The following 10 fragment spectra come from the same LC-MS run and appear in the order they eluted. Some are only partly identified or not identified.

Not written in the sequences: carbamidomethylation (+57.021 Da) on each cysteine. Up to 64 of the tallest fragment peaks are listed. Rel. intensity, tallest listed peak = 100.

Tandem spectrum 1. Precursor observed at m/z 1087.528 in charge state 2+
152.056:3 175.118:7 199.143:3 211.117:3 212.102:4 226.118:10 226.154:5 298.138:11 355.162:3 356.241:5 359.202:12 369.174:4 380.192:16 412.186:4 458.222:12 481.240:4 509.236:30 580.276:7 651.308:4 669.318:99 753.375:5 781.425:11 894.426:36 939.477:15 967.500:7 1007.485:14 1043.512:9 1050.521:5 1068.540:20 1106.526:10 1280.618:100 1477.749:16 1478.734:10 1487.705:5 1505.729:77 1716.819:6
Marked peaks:
  211.117 b2-NH3+
  212.102 internal PGG
  226.118 internal PQ
  226.154 internal KP
  298.138 internal PAE
  355.162 internal GPAE
  356.241 b3+
  369.174 internal PAEA
  380.192 internal PQPG
  458.222 y5+
  509.236 internal PGGPAE
  651.308 y8-H2O+
  669.318 y8+
  753.375 b15++
  781.425 b8+
  894.426 y10+
  967.500 b10+
  1007.485 b21++
  1043.512 y22-NH3++
  1050.521 b11-H2O+
  1068.540 b11+
  1106.526 y12+
  1280.618 b13+
  1487.705 b15-H2O+
  1505.729 b15+
  1716.819 b18+
Assignment: ARKPAAGEGETPDPQPGGPAEAA
Match probability: 90%
Modified residues: none
Backbone bonds with an ion: 8 of 22
From protein: DUF4167 domain-containing protein (SPO2459, Q5LQM9)
Protein positions: 213-235
Order not shown by the fragments: A1-K3, P4-E8, G9-E10, P12-D13, P14-Q15, P16-G18, P19-E21

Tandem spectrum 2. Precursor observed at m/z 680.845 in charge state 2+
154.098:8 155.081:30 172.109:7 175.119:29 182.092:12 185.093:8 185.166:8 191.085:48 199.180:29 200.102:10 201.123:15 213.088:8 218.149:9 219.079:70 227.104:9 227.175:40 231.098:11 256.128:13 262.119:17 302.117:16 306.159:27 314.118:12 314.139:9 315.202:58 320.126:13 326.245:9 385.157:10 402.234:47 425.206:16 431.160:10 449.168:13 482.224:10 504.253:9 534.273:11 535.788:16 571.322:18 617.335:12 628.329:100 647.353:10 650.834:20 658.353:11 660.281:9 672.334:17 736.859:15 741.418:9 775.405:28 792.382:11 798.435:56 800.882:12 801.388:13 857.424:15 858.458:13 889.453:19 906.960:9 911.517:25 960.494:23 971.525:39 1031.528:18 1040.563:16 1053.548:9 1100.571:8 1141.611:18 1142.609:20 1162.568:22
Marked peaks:
  155.081 b2-CH4SO+
  185.093 internal SP
  191.085 a2+
  201.123 y2-NH3+
  213.088 internal TE-H2O
  218.149 y2+
  219.079 b2+
  227.104 internal PE
  231.098 internal TE
  256.128 b3-CH4SO+
  302.117 b3-H2O+
  315.202 y3+
  320.126 b3+
  402.234 y4+
  431.160 b4-H2O+
  449.168 b4+
  482.224 internal PESPA
  628.329 y6+
  741.418 y7+
  798.435 y8+
  911.517 y9+
  1040.563 y10+
  1141.611 y11+
  1142.609 y11+ isotope
Assignment: M(ox)ATELGLPESPAK selected as M+1
Match probability: 99%
Modified residues: oxidation on M1
Backbone bonds with an ion: 9 of 12
From protein: Bifunctional purine biosynthesis protein PurH (purH, Q5LN38)
Protein positions: 457-469
Order not shown by the fragments: M1-A2, P8-E9, A12-K13

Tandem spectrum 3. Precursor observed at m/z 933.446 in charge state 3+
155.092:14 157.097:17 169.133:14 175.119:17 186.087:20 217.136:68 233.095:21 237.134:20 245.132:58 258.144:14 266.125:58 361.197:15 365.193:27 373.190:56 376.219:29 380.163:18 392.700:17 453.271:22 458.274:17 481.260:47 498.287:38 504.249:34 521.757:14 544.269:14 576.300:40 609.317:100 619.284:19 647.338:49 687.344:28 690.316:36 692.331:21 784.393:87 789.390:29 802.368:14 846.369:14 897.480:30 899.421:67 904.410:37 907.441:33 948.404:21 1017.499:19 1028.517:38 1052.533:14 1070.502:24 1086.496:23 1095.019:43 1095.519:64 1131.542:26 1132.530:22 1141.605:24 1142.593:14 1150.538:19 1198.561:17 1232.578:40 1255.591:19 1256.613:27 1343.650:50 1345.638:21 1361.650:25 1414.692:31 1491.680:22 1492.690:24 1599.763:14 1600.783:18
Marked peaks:
  186.087 internal QG
  217.136 a2+
  237.134 internal VH
  245.132 b2+
  258.144 y2-NH3+
  266.125 internal HQ
  365.193 internal VHQ
  376.219 y3+
  392.700 y7++
  481.260 b4+
  576.300 y5+
  609.317 b5+
  619.284 b12-H2O++
  647.338 y6+
  692.331 b13++
  784.393 y7+
  897.480 y8+
  907.441 b9+
  1028.517 y9+
  1070.502 b10+
  1086.496 y21-NH3++
  1095.019 y21++
  1095.519 y21++ isotope
  1141.605 y10+
  1150.538 y22-NH3++
  1198.561 b11+
  1255.591 b12+
  1256.613 y11+
  1343.650 y12+
  1414.692 y13+
  1599.763 y15+
Assignment: IMVHQPSGGYQGQASDIMIHAAETQK selected as M+1
Match probability: 85%
Close rivals: anything else (prob. 15%)
Modified residues: none
Backbone bonds with an ion: 17 of 25
From protein: ATP-dependent Clp protease proteolytic subunit (clpP, Q5LUQ0)
Protein positions: 129-154
Order not shown by the fragments: I1-M2, V3-H4, P6-G9, A22-E23, T24-K26

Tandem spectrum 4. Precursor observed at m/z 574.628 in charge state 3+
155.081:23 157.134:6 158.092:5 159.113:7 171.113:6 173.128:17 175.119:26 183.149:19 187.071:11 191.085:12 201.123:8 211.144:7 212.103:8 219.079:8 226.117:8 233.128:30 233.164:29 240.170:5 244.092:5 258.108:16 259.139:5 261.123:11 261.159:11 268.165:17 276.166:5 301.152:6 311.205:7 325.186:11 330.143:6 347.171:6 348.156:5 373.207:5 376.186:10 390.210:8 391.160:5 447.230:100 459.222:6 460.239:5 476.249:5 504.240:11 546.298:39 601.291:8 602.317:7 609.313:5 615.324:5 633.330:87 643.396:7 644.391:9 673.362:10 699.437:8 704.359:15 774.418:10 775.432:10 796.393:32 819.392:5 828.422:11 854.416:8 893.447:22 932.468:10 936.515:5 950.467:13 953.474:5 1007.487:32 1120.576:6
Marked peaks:
  155.081 internal GP
  158.092 y1-NH3+
  171.113 internal LG
  175.119 y1+
  183.149 internal PL-CO
  187.071 internal DA
  211.144 internal PL
  212.103 internal GGP
  226.117 internal AGP
  233.128 internal PY-CO
  233.164 a2+
  244.092 internal DAG
  259.139 y2-NH3+
  261.123 internal PY
  261.159 b2+
  268.165 internal GPL
  276.166 y2+
  325.186 internal GPLG
  330.143 internal PYS-H2O
  348.156 internal PYS
  376.186 b3+
  390.210 y3+
  391.160 internal FDAG
  476.249 a5+
  504.240 b5+
  546.298 y5+
  601.291 b6+
  609.313 y12++
  615.324 y6-H2O+
  633.330 y6+
  796.393 y7+
  828.422 b9+
  893.447 y8+
  950.467 y9+
  1007.487 y10+
  1120.576 y11+
Assignment: IFDAGPLGGPYSVGNTR selected as M+1
Match probability: 99%
Modified residues: none
Backbone bonds with an ion: 13 of 16
From protein: Glutamine-dependent NAD(+) synthetase (nadE, Q5LWB6)
Protein positions: 127-143
Order not shown by the fragments: I1-F2, A4-G5, V13-G14

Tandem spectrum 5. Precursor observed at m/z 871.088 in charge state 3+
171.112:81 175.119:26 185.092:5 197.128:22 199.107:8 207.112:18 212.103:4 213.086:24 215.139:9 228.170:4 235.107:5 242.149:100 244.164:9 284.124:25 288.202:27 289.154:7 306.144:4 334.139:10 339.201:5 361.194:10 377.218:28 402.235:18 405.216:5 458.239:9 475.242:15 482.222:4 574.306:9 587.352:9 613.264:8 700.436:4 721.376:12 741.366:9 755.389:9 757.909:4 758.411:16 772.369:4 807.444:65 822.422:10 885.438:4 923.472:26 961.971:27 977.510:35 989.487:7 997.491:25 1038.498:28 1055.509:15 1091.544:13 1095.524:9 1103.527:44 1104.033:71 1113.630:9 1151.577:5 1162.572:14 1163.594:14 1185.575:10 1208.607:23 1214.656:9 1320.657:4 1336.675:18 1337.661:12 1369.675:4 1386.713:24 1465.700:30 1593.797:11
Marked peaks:
  171.112 b2+
  175.119 y1+
  185.092 internal PD-CO
  199.107 internal PT
  207.112 internal AY-CO
  213.086 internal PD
  235.107 internal AY
  242.149 b3+
  284.124 internal PDA
  306.144 internal AAY
  361.194 y2+
  377.218 a4+
  405.216 b4+
  458.239 internal PTMK
  475.242 y3+
  482.222 internal PDAPT
  574.306 y4+
  613.264 internal PDAPTM
  721.376 y5+
  822.422 y6+
  923.472 y7+
  961.971 y16++
  997.491 y17++
  1038.498 y8+
  1103.527 y19++
  1104.033 y19++ isotope
  1151.577 y9+
  1208.607 y10+
  1336.675 y11+
  1465.700 y12+
  1593.797 y13+
Assignment: VAAYPDAPTMKEQGIDTTFVNWR selected as M+1
Match probability: 99%
Modified residues: none
Backbone bonds with an ion: 18 of 22
From protein: Bordetella uptake gene family protein (SPO0186, Q5LWY4)
Protein positions: 234-256
Order not shown by the fragments: V1-A2, P5-D6, P8-M10

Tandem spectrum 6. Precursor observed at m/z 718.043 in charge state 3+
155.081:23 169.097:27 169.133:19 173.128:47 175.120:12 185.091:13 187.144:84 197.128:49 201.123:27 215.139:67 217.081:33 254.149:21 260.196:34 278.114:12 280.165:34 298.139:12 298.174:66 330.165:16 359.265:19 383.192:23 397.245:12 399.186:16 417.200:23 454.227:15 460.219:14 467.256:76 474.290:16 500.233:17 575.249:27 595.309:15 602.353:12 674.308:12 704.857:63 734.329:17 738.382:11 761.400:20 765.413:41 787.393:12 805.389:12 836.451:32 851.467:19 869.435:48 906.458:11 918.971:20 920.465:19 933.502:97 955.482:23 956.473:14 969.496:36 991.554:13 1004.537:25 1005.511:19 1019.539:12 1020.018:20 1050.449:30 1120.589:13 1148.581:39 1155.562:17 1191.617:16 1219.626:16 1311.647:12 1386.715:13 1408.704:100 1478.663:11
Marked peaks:
  155.081 internal PG
  169.097 internal AP
  173.128 internal TV-CO
  187.144 a2+
  197.128 b2-H2O+
  201.123 internal TV
  215.139 b2+
  217.081 internal SE
  254.149 internal PGV
  260.196 y2+
  298.174 b3-H2O+
  330.165 internal SEI
  359.265 y3+
  397.245 b4-H2O+
  417.200 internal TVSE
  460.219 internal PAYQ
  467.256 y8++
  474.290 y4+
  575.249 internal PAYQD
  602.353 y5+
  704.857 y13++
  761.400 y14++
  765.413 y6+
  836.451 y7+
  869.435 y16++
  918.971 y17++
  933.502 y8+
  969.496 y18++
  1004.537 y9+
  1020.018 y19++
  1120.589 a11+
  1148.581 b11+
  1155.562 y10+
  1191.617 a12+
  1219.626 b12+
  1311.647 y12+
  1408.704 y13+
Assignment: ITTVSEIPGVEAPAYQDVLK, carrying a sodium ion in place of a proton (+21.982 Da) at an undetermined site
Match probability: 90%
From protein: Outer membrane protein assembly factor BamA (bamA, Q5LSU6)
Protein positions: 292-311

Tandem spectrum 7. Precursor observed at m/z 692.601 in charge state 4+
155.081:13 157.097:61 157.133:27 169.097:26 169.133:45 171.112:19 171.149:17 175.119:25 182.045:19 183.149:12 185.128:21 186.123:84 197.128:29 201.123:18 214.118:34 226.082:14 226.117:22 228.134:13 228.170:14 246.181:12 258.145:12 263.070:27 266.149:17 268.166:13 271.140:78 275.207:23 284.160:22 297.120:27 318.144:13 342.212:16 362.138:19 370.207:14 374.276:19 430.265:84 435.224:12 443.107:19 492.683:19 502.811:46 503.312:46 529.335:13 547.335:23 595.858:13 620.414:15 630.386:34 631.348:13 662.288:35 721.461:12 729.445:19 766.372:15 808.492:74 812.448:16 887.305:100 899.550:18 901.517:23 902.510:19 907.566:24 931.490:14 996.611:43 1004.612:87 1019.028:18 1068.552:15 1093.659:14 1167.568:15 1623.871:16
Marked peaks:
  157.097 b2+
  266.149 internal PVS-H2O
  271.140 b3+
  275.207 y2+
  284.160 internal PVS
  342.212 a4+
  362.138 internal VDM(ox)
  370.207 b4+
  374.276 y3+
  435.224 internal VSTF
  502.811 y9++
  503.312 y9++ isotope
  620.414 y5+
  631.348 internal PVSTFV
  721.461 y6+
  808.492 y7+
  907.566 y8+
  1004.612 y9+
Assignment: GVNVDM(ox)VFEHPGESTFPVSTFVVKK selected as M+1
Match probability: 85%
Close rivals: anything else (prob. 15%)
Modified residues: oxidation on M6
Backbone bonds with an ion: 10 of 24
From protein: Crotonyl-CoA reductase (ccrA, Q5LXF6)
Protein positions: 300-324
Order not shown by the fragments: G1-V2, D5-F16, F21-V22

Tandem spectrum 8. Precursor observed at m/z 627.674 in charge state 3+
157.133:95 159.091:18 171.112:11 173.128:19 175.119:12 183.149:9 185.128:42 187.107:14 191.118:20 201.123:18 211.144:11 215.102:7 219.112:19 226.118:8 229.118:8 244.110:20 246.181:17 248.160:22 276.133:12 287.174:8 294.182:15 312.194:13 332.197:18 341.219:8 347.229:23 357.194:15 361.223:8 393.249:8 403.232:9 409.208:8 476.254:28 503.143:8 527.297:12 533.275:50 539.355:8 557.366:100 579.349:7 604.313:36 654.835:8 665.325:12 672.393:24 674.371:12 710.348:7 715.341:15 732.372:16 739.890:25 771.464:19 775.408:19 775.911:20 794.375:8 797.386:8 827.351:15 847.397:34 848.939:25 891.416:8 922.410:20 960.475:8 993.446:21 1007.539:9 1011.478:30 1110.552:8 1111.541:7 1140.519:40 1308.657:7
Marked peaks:
  157.133 a2+
  171.112 internal GI
  173.128 internal TV-CO
  183.149 internal PL-CO
  185.128 b2+
  187.107 internal SV
  191.118 internal FA-CO
  201.123 internal TV
  211.144 internal PL
  215.102 internal VD
  219.112 internal FA
  229.118 internal ID
  246.181 y2+
  276.133 internal FAG
  294.182 internal PLT-H2O
  312.194 internal PLT
  332.197 b3+
  347.229 y3+
  403.232 b4+
  539.355 y5-H2O+
  557.366 y5+
  654.835 y12++
  672.393 y6+
  739.890 y14++
  771.464 y7+
  775.408 b8+
  848.939 y16++
  1007.539 y9+
  1011.478 b10+
  1110.552 b11+
  1308.657 y12+
Assignment: ALFAGIDSVDVVDPLTVK + a sodium ion in place of a proton (+21.982 Da) (site open)
Match probability: 90%
From protein: Peptide/opine/nickel uptake family ABC transporter, periplasmic substrate-binding protein (SPO0101, Q5LWP6)
Protein positions: 128-145

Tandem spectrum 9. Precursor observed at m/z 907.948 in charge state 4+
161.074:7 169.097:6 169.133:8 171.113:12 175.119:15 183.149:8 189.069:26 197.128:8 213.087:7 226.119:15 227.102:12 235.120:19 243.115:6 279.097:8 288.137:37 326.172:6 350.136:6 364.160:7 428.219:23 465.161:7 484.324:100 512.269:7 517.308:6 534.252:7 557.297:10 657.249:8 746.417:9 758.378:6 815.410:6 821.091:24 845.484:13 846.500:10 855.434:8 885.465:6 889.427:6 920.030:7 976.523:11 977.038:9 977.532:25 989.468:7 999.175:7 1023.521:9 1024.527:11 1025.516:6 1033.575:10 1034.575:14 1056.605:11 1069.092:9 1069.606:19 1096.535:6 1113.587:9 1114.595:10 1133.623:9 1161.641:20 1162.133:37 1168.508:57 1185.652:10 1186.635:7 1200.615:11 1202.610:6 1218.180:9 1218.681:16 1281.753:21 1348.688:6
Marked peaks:
  171.113 b2+
  175.119 y1+
  326.172 internal LDP
  364.160 internal PHE
  484.324 y4+
  512.269 internal PVSLD
  557.297 y9++
  657.249 b6+
  746.417 y6+
  821.091 y22+++
  845.484 y7+
  885.465 y16++
  976.523 y8+
  1113.587 y9+
  1114.595 y9+ isotope
  1168.508 b11+
  1200.615 y10+
Assignment: VAYDADPVSLDPHEQLSGGTLQLSHMVFDPLVR with a sodium ion in place of a proton (+21.982 Da) (unlocalised)
Match probability: 40%
Close rivals: anything else (prob. 60%)

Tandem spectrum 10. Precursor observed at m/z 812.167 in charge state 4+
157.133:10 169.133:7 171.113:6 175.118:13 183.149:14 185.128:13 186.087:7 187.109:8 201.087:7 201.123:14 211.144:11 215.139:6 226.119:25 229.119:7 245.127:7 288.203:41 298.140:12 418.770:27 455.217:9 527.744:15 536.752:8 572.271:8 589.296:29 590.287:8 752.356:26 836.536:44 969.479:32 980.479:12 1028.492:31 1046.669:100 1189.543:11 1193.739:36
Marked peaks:
  175.118 y1+
  288.203 y2+
  298.140 internal PAE
  572.271 y5-NH3+
  589.296 y5+
  752.356 y6+
  980.479 y8+
  1189.543 b13+
Assignment: AGFEAAGAQGVETPILQPAETLLDLYGEDIR selected as M+1
Match probability: 60%
Close rivals: anything else (prob. 40%)

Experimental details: Organisms in this study: Alteromonas macleodii and Ruegeria pomeroyi DSS-3. Sample conditions: strain: DSS-3; material: cells; medium: acetate. Digest: trypsin. MS/MS acquired on Orbitrap Fusion.